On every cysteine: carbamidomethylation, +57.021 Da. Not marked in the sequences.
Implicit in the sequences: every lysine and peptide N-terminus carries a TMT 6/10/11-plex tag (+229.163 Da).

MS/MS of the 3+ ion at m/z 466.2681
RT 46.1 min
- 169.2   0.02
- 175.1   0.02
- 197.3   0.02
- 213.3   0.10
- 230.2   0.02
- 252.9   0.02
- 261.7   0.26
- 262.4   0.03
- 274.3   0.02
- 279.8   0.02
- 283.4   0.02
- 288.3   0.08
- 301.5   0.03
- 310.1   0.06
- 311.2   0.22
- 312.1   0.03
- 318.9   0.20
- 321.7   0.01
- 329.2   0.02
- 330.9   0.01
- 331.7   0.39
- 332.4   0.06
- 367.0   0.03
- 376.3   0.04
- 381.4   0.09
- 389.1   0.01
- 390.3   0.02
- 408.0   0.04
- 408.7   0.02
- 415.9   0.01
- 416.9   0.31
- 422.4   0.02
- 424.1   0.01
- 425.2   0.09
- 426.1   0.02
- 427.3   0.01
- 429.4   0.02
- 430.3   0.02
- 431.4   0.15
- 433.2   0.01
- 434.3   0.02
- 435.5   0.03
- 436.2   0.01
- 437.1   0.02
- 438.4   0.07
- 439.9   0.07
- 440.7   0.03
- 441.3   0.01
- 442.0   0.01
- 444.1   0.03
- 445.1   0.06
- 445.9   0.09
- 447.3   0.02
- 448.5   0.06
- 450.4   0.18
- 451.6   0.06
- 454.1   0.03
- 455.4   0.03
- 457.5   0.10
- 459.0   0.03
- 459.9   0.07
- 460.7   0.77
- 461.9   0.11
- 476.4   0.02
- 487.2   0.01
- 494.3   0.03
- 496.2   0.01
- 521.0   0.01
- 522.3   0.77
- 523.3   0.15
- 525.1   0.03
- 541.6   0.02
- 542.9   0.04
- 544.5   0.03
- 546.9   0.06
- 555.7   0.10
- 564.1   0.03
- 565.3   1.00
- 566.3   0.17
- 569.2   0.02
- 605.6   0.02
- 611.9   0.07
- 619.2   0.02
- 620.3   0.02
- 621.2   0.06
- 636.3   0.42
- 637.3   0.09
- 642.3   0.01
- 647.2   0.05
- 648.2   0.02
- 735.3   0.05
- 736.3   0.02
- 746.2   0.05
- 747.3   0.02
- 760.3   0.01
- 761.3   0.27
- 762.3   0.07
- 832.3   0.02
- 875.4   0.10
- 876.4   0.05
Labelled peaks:
175.1: y1
288.3: y2
425.2: y3
213.3: y3^2
522.3: y4
261.7: y4^2
636.3: y5
318.9: y5^2
735.3: y6
832.3: y7
416.9: y7^2
565.3: b3
331.7: b4^2
761.3: b5
381.4: b5^2
875.4: b6
555.7: b8^2
611.9: b9^2
426.1: y3 isotope
523.3: y4 isotope
566.3: b3 isotope
637.3: y5 isotope
736.3: y6 isotope
762.3: b5 isotope
876.4: b6 isotope
Match: YTAPVNPHLR 0.99
Modified residues: only the fixed ones; Elemental formula: C61[13C]4H102N17[15N]O16; Mass error: -0.1 ppm; Backbone bonds with an ion: 7 of 9; Protein match: MAM domain-containing glycosylphosphatidylinositol anchor protein 2 (Mdga2, Q3UV20); Species: Mus musculus; Observed mass: 1395.782 Da; Order not fixed by the main ion series: Y1-A3

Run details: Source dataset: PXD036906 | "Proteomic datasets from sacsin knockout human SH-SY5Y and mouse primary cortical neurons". Sampled organism(s): Mus musculus. The enzyme used for digestion was trypsin. Spectra were acquired by CID fragmentation. MS2 resolution: low (0.5 m/z tolerance).